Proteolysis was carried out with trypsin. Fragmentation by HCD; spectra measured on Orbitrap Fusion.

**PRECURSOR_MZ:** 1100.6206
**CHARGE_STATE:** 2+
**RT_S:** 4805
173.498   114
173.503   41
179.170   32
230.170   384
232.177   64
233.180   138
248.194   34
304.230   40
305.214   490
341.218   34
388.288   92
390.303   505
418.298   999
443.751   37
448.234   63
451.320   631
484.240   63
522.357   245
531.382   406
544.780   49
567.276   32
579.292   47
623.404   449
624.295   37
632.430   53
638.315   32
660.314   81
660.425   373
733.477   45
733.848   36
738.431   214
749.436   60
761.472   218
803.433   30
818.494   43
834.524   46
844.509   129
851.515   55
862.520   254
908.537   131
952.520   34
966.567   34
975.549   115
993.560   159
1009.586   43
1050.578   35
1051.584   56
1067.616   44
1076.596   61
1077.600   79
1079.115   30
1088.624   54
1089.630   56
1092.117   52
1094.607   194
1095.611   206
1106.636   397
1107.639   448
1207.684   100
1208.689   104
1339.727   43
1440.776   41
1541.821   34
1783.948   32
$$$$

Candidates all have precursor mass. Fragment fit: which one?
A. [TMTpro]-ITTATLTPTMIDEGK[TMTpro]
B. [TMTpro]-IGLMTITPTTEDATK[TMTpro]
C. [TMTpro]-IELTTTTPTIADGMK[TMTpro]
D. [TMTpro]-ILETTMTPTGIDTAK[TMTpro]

Chosen: D ([TMTpro]-ILETTMTPTGIDTAK[TMTpro]). Matched b and y ions stand at 2 for A, 4 for B, 5 for C and 16 for D.

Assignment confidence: 99%
Ion assignments: 451.320 is y1; 522.357 is y2; 623.404 is y3; 738.431 is y4; 851.515 is y5; 908.537 is y6; 1009.586 is y7; 1106.636 is y8; 1207.684 is y9; 418.298 is b1; 531.382 is b2; 660.425 is b3; 761.472 is b4; 862.520 is b5; 993.560 is b6; 1094.607 is b7; 1088.624 is y8-H2O; 844.509 is b5-H2O; 975.549 is b6-H2O; 1076.596 is b7-H2O; 390.303 is a1; 632.430 is a3; 733.477 is a4; 834.524 is a5; 1092.117 is precursor-NH3++; 484.240 is int(PTGID); 305.214 is cleaved tag; 1077.600 is b7-H2O isotope; 1089.630 is y8-H2O isotope; 1095.611 is b7 isotope; 1107.639 is y8 isotope; 1208.689 is y9 isotope